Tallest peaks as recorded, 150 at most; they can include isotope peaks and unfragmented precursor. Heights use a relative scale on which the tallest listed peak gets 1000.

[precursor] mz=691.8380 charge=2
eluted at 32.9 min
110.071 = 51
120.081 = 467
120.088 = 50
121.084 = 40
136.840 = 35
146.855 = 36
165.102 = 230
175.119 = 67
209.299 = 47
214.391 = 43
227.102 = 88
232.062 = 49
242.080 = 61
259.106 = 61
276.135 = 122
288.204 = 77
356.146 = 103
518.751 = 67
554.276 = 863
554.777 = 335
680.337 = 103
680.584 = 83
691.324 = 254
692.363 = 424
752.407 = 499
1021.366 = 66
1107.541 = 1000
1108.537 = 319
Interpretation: FQPEQ[+0.9840]PTHEIR (prob. 90%)
Precursor mass error: -0.9 ppm | Intensity explained: 73% | Protein match: Testis-specific serine/threonine-protein kinase 4 (TSSK4, Q6SA08) | Position in protein: 296-306 | Residues whose order the peaks leave open: F1-Q2, P3-Q5, P6-E9
Matched peaks:
y1 175.119
y2 288.204
y6 752.407
y9 1107.541
y9^2 554.276
b2 276.135
b2-17 259.106
PE internal 227.102
PEQ[+0.9840] internal 356.146
immonium H 110.071
immonium F 120.081
immonium F 13C 121.084
y9^2 13C 554.777
y9 13C 1108.537

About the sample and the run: Sample from Homo sapiens. Digestion of the proteins employed trypsin. Fragmentation method: HCD.